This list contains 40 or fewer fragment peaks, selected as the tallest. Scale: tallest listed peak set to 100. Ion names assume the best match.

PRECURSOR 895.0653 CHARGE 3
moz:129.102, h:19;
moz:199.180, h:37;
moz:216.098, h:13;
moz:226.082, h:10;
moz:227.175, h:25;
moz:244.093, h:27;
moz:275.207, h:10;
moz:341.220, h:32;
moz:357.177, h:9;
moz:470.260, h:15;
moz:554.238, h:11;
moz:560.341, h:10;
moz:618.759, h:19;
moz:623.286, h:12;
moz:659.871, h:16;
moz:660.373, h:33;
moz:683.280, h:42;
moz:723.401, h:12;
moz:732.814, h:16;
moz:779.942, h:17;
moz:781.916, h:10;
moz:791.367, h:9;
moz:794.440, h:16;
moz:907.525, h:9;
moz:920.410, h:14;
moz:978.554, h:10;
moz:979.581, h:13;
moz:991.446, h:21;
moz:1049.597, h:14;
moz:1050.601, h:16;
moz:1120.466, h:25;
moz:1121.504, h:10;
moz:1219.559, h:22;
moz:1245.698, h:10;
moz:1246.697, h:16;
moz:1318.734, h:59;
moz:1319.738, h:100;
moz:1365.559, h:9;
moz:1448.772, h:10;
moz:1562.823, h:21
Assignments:
- y6, 791.367
- y7, 920.410
- y8, 991.446
- y10, 1219.559
- b5, 623.286
- b9^2, 554.238
- b10^2, 618.759
- b11, 1365.559
- b11^2, 683.280
- b12^2, 732.814
Assignment: HRAEEPEEEEEVVEAEEETWAR
Match probability: 90%
PTMs: none
Calculated mass: 2682.1681 Da
Error: +2.2 ppm
Matched intensity: 22%
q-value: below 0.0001
Protein match: Zinc finger protein 219 (ZNF219, Q9P2Y4)
Protein positions: 421-442
Taxon: Homo sapiens

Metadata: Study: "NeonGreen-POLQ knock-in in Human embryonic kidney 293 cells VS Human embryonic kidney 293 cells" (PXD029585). The sample material stems from Homo sapiens. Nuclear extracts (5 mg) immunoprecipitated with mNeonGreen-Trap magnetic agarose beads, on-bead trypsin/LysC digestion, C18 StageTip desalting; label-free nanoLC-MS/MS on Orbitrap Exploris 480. The enzyme used for digestion was trypsin. The instrument was Orbitrap Exploris 480, and the fragmentation method was HCD.